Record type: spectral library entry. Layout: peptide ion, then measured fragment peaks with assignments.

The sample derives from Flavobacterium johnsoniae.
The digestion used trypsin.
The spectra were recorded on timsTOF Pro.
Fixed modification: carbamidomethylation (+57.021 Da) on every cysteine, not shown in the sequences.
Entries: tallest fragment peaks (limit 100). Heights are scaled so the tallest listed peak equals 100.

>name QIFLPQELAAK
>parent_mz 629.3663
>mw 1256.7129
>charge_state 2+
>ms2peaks
215.159, 4
218.149, 9 y2
224.140, 7 b2-H2O
296.191, 4
355.162, 9 int PQE
357.209, 6
371.207, 15 b3-H2O
372.195, 7 b3-NH3
378.712, 9 y7^2
389.215, 27 b3
393.212, 5
402.281, 8
444.239, 6
468.237, 6
476.276, 5
476.763, 10
484.296, 11 b4-H2O
485.268, 5 b4-NH3
511.296, 5
531.321, 4 y5
539.290, 6
582.347, 5
584.324, 9
612.326, 5
620.863, 24
620.887, 10
641.365, 5 y6-H2O
642.400, 7
657.438, 4
659.363, 4 y6
659.388, 6
723.409, 4
739.434, 5
739.856, 5
752.413, 5
756.424, 100 y7
756.501, 1
799.427, 4
822.356, 4
839.468, 4
861.049, 2
862.514, 2
862.537, 3
869.513, 4 y8
870.466, 4
921.514, 4
932.545, 2
990.578, 5
1016.583, 21 y9
1017.586, 24 y9 isotope
1071.634, 4
END
Conf.: 0.99

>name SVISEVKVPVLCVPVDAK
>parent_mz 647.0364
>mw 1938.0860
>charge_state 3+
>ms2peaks
215.103, 11 int VD
234.103, 10
256.165, 13
297.236, 12
300.192, 13 b3
313.155, 8
316.155, 7 y3-NH3
330.165, 5 int ISE
334.180, 6
360.160, 11
383.231, 8
387.224, 7 b4
388.219, 6
421.248, 8
426.229, 10
429.235, 5 int VISE
429.284, 6
430.207, 5
435.223, 6
470.241, 7 int PVLC
472.234, 9
483.308, 15
484.808, 11
492.316, 5
505.818, 11
509.339, 4
515.314, 6
517.261, 8
526.307, 6
529.184, 10
529.297, 76 y5
537.379, 7
543.311, 46
549.306, 49 y10^2
550.802, 9
553.298, 7
557.323, 10
576.861, 17
579.336, 12
585.331, 14
586.006, 13
586.673, 12
602.259, 5
611.372, 7
612.852, 10
615.339, 7 b6
625.365, 4
628.367, 23 y6
640.371, 8
640.964, 4
642.372, 10
642.882, 8
643.039, 4
655.393, 19
656.363, 19 b12^2
656.881, 7
660.576, 4
663.897, 8
665.407, 6
713.430, 8
737.502, 5
739.425, 9
740.450, 4
758.924, 6
766.380, 6
767.933, 8 y14-H2O^2
769.443, 6
769.483, 4
776.938, 5 y14^2
788.396, 42 y7
788.451, 8
790.885, 4
811.958, 6 y15-NH3^2
820.460, 100 y15^2
820.949, 11
821.481, 11
840.492, 6
842.471, 9
842.497, 47 b8
849.458, 7
877.003, 46 y16^2
877.061, 5
883.469, 5 y8-H2O
901.478, 23 y8
901.507, 7
908.944, 5
966.608, 5
1001.553, 4
1038.625, 11 b10
1040.620, 5
1097.597, 10 y10
1099.604, 15
1100.623, 4
1126.643, 4
1151.708, 9 b11
1179.659, 5 y11-NH3
1196.656, 4 y11
1324.768, 4 y12
1553.879, 32
1754.007, 76
END
Conf.: 0.99

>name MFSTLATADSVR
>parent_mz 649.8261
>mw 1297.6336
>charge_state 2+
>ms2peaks
251.119, 7 a2
280.121, 7
318.143, 6
365.156, 10
366.150, 9 b3
433.211, 8
446.186, 14
449.246, 12
452.157, 13
479.367, 3
485.268, 9
493.279, 14
505.206, 7
535.260, 13
547.284, 4 y5
552.289, 10
562.262, 10 b5-H2O
594.315, 17
597.802, 9
615.748, 10
622.324, 9
623.315, 10
641.321, 16 precursor-NH3^2
719.369, 100 y7
816.423, 5
832.436, 9 y8
833.466, 6
880.939, 7
933.489, 8 y9
935.502, 10
937.445, 10
939.575, 2
984.512, 9
986.526, 4
1002.514, 16 y10-H2O
1020.034, 5
1020.524, 27 y10
1021.512, 7
1022.556, 11
1167.605, 4 y11
1168.617, 7
END
Conf.: 0.99